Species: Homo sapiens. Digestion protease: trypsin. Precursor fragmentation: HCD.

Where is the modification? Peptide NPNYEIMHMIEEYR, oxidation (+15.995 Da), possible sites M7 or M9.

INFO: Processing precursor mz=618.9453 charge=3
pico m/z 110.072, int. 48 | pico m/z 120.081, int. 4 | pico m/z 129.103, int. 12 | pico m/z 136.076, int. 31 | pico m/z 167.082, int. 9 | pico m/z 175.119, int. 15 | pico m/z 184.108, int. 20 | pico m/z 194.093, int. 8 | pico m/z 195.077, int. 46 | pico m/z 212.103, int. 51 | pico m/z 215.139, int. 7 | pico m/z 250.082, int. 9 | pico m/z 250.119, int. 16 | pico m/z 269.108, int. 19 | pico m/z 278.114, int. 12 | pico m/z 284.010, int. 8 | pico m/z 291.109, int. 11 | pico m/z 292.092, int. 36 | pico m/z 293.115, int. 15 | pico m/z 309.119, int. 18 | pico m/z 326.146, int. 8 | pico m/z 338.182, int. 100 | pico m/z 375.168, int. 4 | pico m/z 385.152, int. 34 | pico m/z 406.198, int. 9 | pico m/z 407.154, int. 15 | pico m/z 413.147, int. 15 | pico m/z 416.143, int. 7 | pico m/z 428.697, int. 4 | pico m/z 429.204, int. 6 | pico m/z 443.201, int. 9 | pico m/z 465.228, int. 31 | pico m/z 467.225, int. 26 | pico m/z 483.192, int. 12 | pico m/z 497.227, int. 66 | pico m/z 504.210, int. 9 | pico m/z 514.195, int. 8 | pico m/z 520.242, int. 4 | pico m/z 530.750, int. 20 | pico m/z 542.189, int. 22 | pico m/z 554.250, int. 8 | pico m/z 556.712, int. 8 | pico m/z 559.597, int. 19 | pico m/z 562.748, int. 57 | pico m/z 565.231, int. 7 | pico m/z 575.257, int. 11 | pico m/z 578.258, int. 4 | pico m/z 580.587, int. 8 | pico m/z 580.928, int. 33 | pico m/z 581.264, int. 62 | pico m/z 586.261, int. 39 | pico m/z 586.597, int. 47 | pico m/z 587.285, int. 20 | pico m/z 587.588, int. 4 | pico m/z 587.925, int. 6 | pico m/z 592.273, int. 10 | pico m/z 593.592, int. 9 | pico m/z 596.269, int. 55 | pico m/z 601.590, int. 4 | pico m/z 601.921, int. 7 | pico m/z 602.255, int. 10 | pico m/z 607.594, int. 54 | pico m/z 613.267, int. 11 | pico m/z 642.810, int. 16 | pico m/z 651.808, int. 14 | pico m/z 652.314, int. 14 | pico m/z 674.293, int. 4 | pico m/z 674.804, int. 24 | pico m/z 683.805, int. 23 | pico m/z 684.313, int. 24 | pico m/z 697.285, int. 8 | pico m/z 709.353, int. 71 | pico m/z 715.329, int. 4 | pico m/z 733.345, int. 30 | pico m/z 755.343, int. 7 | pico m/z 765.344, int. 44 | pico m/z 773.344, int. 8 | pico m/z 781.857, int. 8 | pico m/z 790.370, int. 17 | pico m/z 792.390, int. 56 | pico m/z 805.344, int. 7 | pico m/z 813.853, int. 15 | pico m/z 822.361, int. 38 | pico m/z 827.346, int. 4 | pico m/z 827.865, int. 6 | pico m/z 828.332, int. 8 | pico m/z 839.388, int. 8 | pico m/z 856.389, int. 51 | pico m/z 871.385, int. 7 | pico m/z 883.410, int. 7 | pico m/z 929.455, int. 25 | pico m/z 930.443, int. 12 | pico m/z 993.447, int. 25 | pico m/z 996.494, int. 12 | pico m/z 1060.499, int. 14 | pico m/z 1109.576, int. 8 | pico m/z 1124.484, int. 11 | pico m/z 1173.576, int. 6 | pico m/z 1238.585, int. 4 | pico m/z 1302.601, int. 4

The observation of y(7)++ at 497.227, y(6) at 856.389 and y(7) at 993.447 is consistent with M9 and inconsistent with M7. So it is M9: NPNYEIMHM[+15.9949]IEEYR.

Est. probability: 0.99
Fragment ions:
110.072 immonium H
136.076 immonium Y
175.119 y(1)
184.108 a(2)
194.093 b(2)-H2O
195.077 b(2)-NH3
212.103 b(2)
250.119 internal NY-CO
269.108 internal MH
278.114 internal NY
293.115 internal YE
309.119 b(3)-NH3
326.146 b(3)
338.182 y(2)
375.168 internal PNY
406.198 internal YEI
407.154 internal NYE
416.143 internal MHM[+15.9949]
428.697 y(6)++
465.228 y(7)-CH4SO++
467.225 y(3)
497.227 y(7)++
504.210 internal PNYE
520.242 internal NYEI
530.750 y(8)-CH4SO++
562.748 y(8)++
565.231 b(9)-NH3++
578.258 y(4)-H2O
580.928 y(13)+++
581.264 y(13)+++ M+1
596.269 y(4)
613.267 precursor-NH3+++
651.808 y(10)-CH4SO++
652.314 y(10)-CH4SO++ M+1
674.804 y(10)-H2O++
683.805 y(10)++
709.353 y(5)
733.345 y(11)-CH4SO++
765.344 y(11)++
790.370 y(12)-CH4SO++
792.390 y(6)-CH4SO
813.853 y(12)-NH3++
822.361 y(12)++
856.389 y(6)
929.455 y(7)-CH4SO
993.447 y(7)
1124.484 y(8)
1173.576 y(9)-CH4SO